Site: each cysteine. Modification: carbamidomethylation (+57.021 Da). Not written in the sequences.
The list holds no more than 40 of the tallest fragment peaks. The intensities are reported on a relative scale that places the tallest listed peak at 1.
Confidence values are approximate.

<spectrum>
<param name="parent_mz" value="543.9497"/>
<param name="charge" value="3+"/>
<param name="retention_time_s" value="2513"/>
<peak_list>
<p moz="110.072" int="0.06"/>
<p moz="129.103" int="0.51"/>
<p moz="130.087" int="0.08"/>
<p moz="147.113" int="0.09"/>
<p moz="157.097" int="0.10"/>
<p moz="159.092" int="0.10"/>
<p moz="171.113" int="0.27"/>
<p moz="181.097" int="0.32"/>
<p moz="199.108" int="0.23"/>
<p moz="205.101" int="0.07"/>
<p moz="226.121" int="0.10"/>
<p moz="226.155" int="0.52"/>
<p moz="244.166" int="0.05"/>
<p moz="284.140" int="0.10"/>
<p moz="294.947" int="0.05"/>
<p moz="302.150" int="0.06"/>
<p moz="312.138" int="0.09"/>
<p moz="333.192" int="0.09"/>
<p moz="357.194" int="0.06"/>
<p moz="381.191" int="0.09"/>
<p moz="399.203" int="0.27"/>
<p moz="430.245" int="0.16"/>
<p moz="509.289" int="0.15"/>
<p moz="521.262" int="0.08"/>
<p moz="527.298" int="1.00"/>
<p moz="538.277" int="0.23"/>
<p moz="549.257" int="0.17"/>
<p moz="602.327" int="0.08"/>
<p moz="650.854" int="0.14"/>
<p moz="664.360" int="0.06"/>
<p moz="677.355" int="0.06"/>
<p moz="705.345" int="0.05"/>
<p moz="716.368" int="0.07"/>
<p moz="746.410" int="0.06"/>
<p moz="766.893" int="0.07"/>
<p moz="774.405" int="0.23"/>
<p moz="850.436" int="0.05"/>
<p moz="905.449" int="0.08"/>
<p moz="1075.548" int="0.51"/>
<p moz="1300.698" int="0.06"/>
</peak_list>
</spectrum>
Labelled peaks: imm. H at 110.072, y1-H2O+ at 129.103, y1-NH3+ at 130.087, y1+ at 147.113, imm. W at 159.092, a2+ at 171.113, b2-H2O+ at 181.097, b2+ at 199.108, int. PQ at 226.121, int. PK at 226.155, int. PW at 284.140, a3+ at 302.150, b3-H2O+ at 312.138, y2+ at 333.192, int. MPK at 357.194, int. PPW at 381.191, y3+ at 430.245, y4-H2O+ at 509.289, y4+ at 527.298, y8++ at 538.277, int. PQWH at 549.257, y9++ at 602.327, y10++ at 650.854, y5+ at 664.360, y11++ at 716.368, y12++ at 766.893, int. PKPQWH at 774.405, y6+ at 850.436, y8+ at 1075.548, y10+ at 1300.698
Proposed sequence: PTMPKPQWHPPWK (prob. 99%)
Mods: none; Calculated monoisotopic mass: 1628.8286 Da; Matched intensity: 87%; Bond coverage: 11 of 12; Protein match: Pleiotropic regulator 1 (PLRG1, O43660); Protein positions: 183-195; Species: Homo sapiens; Order not shown by the fragments: P6-Q7

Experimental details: Sample from Homo sapiens. Fragmentation by HCD.